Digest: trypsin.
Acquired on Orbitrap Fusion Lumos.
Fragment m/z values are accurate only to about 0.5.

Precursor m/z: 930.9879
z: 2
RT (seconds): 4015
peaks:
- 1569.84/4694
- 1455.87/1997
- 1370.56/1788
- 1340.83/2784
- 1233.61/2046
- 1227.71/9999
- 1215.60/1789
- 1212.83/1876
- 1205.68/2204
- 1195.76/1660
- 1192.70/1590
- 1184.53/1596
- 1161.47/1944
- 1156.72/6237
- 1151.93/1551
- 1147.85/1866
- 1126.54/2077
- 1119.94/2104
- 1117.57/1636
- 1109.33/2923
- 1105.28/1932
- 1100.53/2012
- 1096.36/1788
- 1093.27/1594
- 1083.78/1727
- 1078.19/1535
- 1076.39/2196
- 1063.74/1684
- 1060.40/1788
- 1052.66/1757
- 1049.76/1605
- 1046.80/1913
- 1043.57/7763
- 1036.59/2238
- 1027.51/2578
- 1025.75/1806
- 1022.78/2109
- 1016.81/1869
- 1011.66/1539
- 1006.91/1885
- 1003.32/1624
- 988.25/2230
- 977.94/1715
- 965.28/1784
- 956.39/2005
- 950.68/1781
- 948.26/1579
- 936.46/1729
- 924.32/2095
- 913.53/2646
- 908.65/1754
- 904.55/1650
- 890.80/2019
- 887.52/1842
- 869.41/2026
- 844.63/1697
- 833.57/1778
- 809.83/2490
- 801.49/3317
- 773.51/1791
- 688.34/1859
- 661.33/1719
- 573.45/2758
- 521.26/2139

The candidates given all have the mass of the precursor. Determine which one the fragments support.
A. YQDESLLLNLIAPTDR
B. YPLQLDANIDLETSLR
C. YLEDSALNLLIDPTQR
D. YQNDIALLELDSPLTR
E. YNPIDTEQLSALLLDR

YQNDIALLELDSPLTR, option D.

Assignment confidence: 99%
Interpreted peaks: y11 at 1227.71; y9 at 1043.57; y10 at 1156.72; y14 at 1569.84; y7 at 801.49; y12 at 1340.83; y5 at 573.45; b8-H2O or y8-NH3 at 913.53; b4 at 521.26; y13 at 1455.87; b6-NH3 or y6 at 688.34